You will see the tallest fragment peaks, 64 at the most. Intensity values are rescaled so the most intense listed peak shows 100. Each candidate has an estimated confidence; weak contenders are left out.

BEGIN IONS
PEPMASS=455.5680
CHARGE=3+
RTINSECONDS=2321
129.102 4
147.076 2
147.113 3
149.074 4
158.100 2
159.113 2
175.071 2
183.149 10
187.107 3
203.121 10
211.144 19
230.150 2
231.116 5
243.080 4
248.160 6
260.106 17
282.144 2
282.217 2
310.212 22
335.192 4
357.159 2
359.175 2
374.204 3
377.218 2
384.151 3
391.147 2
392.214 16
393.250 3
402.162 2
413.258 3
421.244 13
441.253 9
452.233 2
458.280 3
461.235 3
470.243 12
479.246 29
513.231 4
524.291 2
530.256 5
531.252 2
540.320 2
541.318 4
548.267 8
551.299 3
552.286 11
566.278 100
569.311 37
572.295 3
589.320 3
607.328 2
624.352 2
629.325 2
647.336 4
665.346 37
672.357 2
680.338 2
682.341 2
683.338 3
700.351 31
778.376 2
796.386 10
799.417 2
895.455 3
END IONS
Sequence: MQPLVMVSSGSTK (99%)
Matched intensity: 86%; Bonds covered: 11 of 12; Protein match: Cingulin (CGN, Q9P2M7); Stretches of unproven order: M1-Q2
Ions assigned:
147.113  y(1)
248.160  y(2)
335.192  y(3)
392.214  y(4)
479.246  y(5)
566.278  y(6)
665.346  y(7)
796.386  y(8)
895.455  y(9)
260.106  b(2)
357.159  b(3)
470.243  b(4)
569.311  b(5)
700.351  b(6)
799.417  b(7)
129.102  y(1)-H2O
230.150  y(2)-H2O
374.204  y(4)-H2O
461.235  y(5)-H2O
548.267  y(6)-H2O
647.336  y(7)-H2O
778.376  y(8)-H2O
243.080  b(2)-NH3
452.233  b(4)-H2O
551.299  b(5)-H2O
552.286  b(5)-NH3
682.341  b(6)-H2O
541.318  a(5)
672.357  a(6)
147.076  int(SS-CO)
159.113  int(VS-CO)
175.071  int(SS)
183.149  int(PL-CO)
187.107  int(VS)
203.121  int(VM-CO)
211.144  int(PL)
231.116  int(VM)
310.212  int(PLV)
441.253  int(PLVM)
540.320  int(PLVMV)

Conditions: Taxonomy: Homo sapiens. Digestion protease: trypsin. Fragmentation | HCD.